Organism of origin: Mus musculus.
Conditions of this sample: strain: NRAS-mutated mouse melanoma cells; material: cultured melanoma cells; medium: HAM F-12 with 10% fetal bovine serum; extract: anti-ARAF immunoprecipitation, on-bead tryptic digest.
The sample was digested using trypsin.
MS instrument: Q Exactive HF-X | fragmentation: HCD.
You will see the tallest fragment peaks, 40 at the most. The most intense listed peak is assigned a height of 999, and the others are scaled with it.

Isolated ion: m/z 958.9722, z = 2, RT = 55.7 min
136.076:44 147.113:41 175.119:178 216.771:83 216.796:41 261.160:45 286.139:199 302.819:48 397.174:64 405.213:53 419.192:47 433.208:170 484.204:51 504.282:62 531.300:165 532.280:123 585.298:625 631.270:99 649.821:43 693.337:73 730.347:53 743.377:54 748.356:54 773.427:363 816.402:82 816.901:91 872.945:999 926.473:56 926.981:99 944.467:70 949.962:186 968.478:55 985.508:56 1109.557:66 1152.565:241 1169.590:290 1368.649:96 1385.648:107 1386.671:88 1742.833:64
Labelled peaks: y1 175.119 | int(IF) 261.160 | b3 286.139 | int(PSPD) 397.174 | a4 405.213 | b4 433.208 | a5 504.282 | y4 531.300 | b5 532.280 | y10 2+ 585.298 | y11 2+ 649.821 | y12 2+ 693.337 | b7-H2O 730.347 | b7 748.356 | y6 773.427 | y14 2+ 816.402 | y14 2+ iso1 816.901 | y15 2+ 872.945 | p-H2O 2+ 949.962 | y8-NH3 968.478 | y8 985.508 | y10-NH3 1152.565 | y10 1169.590 | b16 1742.833
Best candidate: GDIFVSEPSPDLEARER, 0.99
Modified residues: none
Elemental formula: C82H129N23O30
Theoretical neutral mass: 1915.9276 Da
Explained intensity: 80%
From protein: Tectonin beta-propeller repeat-containing protein 1 (Tecpr1, Q80VP0)
Measured neutral mass: 1915.930 Da